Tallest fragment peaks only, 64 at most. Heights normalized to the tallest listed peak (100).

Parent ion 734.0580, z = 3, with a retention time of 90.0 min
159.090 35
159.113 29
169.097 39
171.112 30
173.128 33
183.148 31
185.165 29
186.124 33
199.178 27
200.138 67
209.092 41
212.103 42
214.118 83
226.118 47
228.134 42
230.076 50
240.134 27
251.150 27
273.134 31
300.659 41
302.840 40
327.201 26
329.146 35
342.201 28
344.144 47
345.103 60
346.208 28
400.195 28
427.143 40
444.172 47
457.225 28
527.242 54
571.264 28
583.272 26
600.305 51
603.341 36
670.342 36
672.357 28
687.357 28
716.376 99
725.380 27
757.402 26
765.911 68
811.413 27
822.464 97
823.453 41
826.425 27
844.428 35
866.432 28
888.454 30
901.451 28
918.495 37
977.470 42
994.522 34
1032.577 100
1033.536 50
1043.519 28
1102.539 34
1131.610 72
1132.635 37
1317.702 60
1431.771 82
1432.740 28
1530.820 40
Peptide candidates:
1) VNDDIIVNWVNTTLKEAQK: high
Modifications: none
Calculated monoisotopic mass: 2199.1535 Da
Precursor mass error: -0.6 ppm
Intensity explained: 45%
Bonds covered: 10 of 18
Source protein: Plastin-2 (Lcp1, Q61233)
Position in protein: 516-534
Protein's organism: Mus musculus
Measured neutral mass: 2199.152 Da
Residues the ladder does not order: V1-N2, W9-V10, N11-L14, K15-E16, A17-K19
Fragment assignments:
346.208	y3 +AQK
603.341	y5 +KE
1032.577	y9
1317.702	y11 +WV
1431.771	y12 +N
716.376	y12^2
1530.820	y13 +V
765.911	y13^2
822.464	y14^2 +I
214.118	b2 +VN
329.146	b3 +D
444.172	b4 +D
670.342	b6 +II
757.402	y13-17^2
427.143	b4-17
866.432	b8-17
186.124	a2
327.201	int(IVN)
342.201	int(DII)
344.144	int(DDI)
345.103	int(NDD)
400.195	int(VNW)
457.225	int(DDII)
159.090	Imm-W

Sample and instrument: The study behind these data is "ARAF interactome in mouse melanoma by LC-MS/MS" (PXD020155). Species: Mus musculus. Conditions of this sample: strain: NRAS-mutated mouse melanoma cells; material: cultured melanoma cells; medium: HAM F-12 with 10% fetal bovine serum; extract: anti-ARAF immunoprecipitation, on-bead tryptic digest. The peptides result from digestion with trypsin. Setup: Q Exactive HF-X, HCD.